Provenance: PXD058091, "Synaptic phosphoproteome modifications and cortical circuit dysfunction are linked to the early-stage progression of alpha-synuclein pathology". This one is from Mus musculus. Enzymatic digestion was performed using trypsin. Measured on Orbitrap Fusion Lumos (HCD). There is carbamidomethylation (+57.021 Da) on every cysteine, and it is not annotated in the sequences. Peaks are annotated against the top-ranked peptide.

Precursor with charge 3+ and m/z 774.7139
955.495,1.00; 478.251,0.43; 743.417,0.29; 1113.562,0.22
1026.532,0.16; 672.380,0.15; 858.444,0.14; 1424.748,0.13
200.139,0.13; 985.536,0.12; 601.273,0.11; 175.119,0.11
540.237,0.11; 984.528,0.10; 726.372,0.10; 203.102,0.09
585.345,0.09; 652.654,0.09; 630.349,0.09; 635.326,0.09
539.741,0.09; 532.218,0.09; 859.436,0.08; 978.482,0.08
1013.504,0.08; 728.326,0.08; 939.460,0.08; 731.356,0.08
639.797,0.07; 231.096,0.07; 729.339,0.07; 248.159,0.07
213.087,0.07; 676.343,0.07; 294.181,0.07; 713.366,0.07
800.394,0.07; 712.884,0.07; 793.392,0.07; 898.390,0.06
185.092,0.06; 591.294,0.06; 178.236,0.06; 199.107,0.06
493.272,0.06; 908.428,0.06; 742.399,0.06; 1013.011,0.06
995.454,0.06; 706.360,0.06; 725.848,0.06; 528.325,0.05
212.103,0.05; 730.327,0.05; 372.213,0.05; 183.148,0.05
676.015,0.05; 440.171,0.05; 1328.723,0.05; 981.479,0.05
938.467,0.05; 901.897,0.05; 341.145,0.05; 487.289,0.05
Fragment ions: 175.119: y1 +R | 528.325: y4 +PQK | 585.345: y5 +G | 672.380: y6 +S | 743.417: y7 +A | 372.213: y7 2+ | 858.444: y8 +D | 955.495: y9 +P | 478.251: y9 2+ | 1026.532: y10 +A | 1113.562: y11 +S | 1424.748: y14 +PTI | 712.884: y14 2+ | 200.139: b2 +AK | 898.390: b8 | 938.467: y9-NH3 | 1013.011: y20-H3PO4 2+ | 539.741: b10-H2O 2+ | 540.237: b10-NH3 2+ | 639.797: b12-H2O 2+ | 635.326: b13-H3PO4 2+ | 185.092: int. PD-CO | 199.107: int. PT | 213.087: int. PD
Possible sequences:
1. AKPS(ph)PEHAPTISAPDASGPQKR (confident, 99%)
Elemental formula: C96H157N30O35P | Precursor mass error: +1.4 ppm | Intensity explained: 57% | Bonds covered: 11 of 21 | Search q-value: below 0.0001 | From protein: Peroxisomal biogenesis factor 19 (Pex19, Q8VCI5) | Position in protein: 32-53 | Organism: Mus musculus | Stretches of unproven order: A1-K2, P3-A8, P9-I11, P19-K21